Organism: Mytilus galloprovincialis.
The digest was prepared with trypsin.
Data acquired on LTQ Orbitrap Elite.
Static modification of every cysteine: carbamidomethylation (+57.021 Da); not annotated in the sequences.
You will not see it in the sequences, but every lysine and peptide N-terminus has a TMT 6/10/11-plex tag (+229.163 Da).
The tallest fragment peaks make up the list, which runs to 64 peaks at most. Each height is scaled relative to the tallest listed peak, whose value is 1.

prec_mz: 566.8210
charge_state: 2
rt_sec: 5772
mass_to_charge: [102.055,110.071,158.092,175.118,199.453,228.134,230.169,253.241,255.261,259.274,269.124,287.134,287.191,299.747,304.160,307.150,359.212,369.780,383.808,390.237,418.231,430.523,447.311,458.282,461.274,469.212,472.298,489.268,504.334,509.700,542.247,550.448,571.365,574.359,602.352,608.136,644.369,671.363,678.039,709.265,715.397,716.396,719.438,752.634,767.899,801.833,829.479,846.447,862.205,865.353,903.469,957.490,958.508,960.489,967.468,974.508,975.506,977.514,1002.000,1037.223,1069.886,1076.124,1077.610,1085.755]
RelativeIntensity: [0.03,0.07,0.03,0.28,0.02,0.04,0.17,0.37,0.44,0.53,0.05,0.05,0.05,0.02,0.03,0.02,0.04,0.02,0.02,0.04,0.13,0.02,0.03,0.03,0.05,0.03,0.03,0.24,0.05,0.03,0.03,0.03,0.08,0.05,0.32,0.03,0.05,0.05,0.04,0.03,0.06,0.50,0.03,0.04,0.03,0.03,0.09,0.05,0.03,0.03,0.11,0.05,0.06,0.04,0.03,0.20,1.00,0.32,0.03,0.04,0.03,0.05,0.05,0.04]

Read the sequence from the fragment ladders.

The precursor has m/z 566.8210 and charge 2+, which gives a neutral mass of 1131.627 Da.

With water plus a proton (19.018) as the starting point, the y ladder from the C-terminus reads:
y1 175.118: +156.100 = R
y2 304.160: +129.042 = E
y(n) 644.369: +340.209 = residues left unassigned
y(n) 846.447: +202.078 = a mass that would fit A + M, or D + S, or T + T
Gap between the last y ion and the whole peptide (MH+): 286.19 = G with the terminal +229.16

The b ladder begins at 1.007 (a proton) and is read from the N-terminus:
b1 287.191: +286.184 = G with the terminal +229.16
b2 418.231: +131.040 = M
b3 489.268: +71.037 = A
b4 602.352: +113.084 = L/I
b5 716.396: +114.044 = N
b6 829.479: +113.083 = L/I
Final b -> MH+ less water: 285.15 = a mass that would fit E + R, or V + W

So the match is GMALNLER, and its mass works out to 1131.627 Da. Note that the steps do not separate L from I.

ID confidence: very high
Assignments: 102.055 [imm. E], 158.092 [y1-NH3], 175.118 [y1], 230.169 [cleaved tag], 287.134 [y2-NH3], 287.191 [b1], 304.160 [y2], 390.237 [a2], 418.231 [b2], 461.274 [a3], 489.268 [b3], 574.359 [a4], 602.352 [b4], 644.369 [y5], 716.396 [b5], 829.479 [b6], 846.447 [y7]